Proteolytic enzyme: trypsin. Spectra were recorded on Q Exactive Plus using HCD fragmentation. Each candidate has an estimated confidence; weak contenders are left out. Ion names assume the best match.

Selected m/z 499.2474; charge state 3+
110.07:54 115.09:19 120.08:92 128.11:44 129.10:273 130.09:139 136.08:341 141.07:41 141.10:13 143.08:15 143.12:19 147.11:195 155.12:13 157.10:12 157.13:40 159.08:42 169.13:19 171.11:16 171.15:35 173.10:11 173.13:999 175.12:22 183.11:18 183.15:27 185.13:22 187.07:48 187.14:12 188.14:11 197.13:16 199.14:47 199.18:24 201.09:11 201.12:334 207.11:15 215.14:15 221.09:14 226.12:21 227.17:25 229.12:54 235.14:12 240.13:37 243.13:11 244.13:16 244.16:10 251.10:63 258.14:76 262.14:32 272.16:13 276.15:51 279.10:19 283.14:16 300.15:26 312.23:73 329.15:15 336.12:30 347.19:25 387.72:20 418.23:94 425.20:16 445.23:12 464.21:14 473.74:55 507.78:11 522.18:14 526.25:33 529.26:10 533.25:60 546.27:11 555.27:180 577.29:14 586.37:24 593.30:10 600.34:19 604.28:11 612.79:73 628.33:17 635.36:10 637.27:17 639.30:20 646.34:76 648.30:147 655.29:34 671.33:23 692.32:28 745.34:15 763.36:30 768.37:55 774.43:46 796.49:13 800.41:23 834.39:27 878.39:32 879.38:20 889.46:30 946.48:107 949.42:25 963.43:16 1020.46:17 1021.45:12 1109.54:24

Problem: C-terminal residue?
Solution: K (lysine).

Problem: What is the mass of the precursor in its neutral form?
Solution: Multiplying (m/z − 1.00728) by 3 gives a neutral mass of 1494.720 Da.

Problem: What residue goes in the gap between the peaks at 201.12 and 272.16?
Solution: Taking the difference yields 71.04, in agreement with alanine (A), residue mass 71.04.

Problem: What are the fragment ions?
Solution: y1 = 147.11 | y2 = 276.15 | y3 = 347.19 | y4 = 418.23 | y5 = 533.25 | y6 = 646.34 | y7 = 774.43 | y7^2 = 387.72 | y8 = 889.46 | y8^2 = 445.23 | y9 = 946.48 | y9^2 = 473.74 | y10 = 1109.54 | y10^2 = 555.27 | y11^2 = 612.79 | y12^2 = 648.30 | b2 = 201.12 | b3 = 272.16 | y1-H2O = 129.10 | y1-NH3 = 130.09 | y2-H2O = 258.14 | y6-H2O = 628.33 | y10-H2O^2 = 546.27 | y11-NH3^2 = 604.28 | y12-H2O^2 = 639.30 | b2-H2O = 183.11 | a2 = 173.13 | a3 = 244.16 | AA-CO internal = 115.09 | AA internal = 143.08 | LA-CO internal = 157.13 | AD-CO internal = 159.08 | LA internal = 185.13 | AD internal = 187.07 | AE internal = 201.09 | YG internal = 221.09 | LD internal = 229.12 | DK internal = 244.13 | DY-CO internal = 251.10 | DY internal = 279.10 | LAD internal = 300.15 | DYG internal = 336.12 | YGDK internal = 464.21 | immonium Y = 136.08

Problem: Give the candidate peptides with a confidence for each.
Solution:
1. SLADYGDKLDAAEK (confidence 0.99)

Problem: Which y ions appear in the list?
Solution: y1, y2, y3, y4, y5, y6, y7, y8, y9, y10, y11 and y12.